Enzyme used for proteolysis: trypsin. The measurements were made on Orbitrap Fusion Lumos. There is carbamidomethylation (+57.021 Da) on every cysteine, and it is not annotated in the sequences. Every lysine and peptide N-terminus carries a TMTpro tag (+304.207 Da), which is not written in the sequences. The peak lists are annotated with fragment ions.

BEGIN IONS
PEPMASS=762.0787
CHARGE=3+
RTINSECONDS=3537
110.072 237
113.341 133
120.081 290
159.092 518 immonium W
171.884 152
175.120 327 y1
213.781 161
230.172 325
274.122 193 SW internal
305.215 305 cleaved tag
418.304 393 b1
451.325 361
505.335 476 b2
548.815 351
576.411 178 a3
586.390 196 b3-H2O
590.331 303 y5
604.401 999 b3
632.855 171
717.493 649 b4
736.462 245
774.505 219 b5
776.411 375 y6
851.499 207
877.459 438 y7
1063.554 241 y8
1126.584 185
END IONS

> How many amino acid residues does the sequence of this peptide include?
Residues: 17.

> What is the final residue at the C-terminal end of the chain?
Arginine (R)

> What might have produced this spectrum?
ISVIGQTMSWTWSSLQR - 0.99